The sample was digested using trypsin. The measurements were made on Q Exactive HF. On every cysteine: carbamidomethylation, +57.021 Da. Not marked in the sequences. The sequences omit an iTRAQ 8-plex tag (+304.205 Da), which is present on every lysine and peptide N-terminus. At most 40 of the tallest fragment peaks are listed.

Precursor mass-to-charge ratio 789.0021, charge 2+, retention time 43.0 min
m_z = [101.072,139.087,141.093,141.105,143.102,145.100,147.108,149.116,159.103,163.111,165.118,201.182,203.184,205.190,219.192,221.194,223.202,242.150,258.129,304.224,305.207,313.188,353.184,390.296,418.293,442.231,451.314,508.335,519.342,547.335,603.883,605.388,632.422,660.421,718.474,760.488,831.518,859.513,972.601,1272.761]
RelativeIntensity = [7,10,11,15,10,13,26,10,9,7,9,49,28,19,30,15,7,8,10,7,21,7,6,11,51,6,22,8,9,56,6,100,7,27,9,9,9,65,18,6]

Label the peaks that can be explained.
y1 +K (451.314), y2 +G (508.335), y3 +P (605.388), y4 +I (718.474), b1 +L (418.293), b2 +E (547.335), b3 +L (660.421), b5 +QA (859.513), b6 +I (972.601), a1 (390.296), a2 (519.342), a3 (632.422), a5 (831.518), internal LQ (242.150), imm. Q (101.072)

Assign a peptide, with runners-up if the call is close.
LELQAIPGK, probability 0.90

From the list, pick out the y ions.
y1, y2, y3 and y4.